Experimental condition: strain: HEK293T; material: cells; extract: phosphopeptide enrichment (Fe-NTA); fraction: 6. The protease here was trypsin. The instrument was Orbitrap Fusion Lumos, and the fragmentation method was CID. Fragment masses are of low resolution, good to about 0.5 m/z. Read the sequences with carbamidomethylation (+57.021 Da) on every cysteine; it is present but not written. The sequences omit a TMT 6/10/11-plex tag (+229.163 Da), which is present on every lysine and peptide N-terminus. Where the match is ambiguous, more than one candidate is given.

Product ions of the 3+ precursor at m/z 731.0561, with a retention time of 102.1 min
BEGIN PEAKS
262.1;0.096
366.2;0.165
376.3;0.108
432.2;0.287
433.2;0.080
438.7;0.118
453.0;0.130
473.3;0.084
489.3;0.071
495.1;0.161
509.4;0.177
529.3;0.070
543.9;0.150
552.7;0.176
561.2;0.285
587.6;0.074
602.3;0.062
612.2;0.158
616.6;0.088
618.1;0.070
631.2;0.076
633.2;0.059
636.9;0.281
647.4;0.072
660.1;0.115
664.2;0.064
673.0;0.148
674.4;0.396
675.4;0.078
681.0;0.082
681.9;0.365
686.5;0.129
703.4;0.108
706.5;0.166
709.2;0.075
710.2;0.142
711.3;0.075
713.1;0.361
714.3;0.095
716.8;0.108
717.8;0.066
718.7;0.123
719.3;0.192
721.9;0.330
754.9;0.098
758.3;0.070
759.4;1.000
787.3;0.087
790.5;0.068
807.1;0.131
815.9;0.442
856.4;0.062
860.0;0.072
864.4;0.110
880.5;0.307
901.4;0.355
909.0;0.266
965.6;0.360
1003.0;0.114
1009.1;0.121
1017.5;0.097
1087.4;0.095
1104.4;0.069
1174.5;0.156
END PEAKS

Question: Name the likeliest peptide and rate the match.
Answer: AVET(ph)PPLSSVNLLEGLSR (99%)

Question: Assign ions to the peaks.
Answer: 262.1 [y2] | 432.2 [y4] | 561.2 [y5] | 674.4 [y6] | 787.3 [y7] | 901.4 [y8] | 1087.4 [y10] | 1174.5 [y11] | 529.3 [b3] | 710.2 [b4] | 1017.5 [b7] | 1104.4 [b8] | 759.4 [b12²⁺] | 815.9 [b13²⁺] | 880.5 [b14²⁺] | 909.0 [b15²⁺] | 965.6 [b16²⁺] | 1009.1 [b17²⁺] | 612.2 [b4-H3PO4] | 709.2 [b5-H3PO4] | 636.9 [b10-H2O²⁺] | 860.0 [b15-H3PO4²⁺] | 807.1 [b5 or b13-H2O²⁺] | 433.2 [y4 M+1] | 675.4 [y6 M+1] | 711.3 [b4 M+1]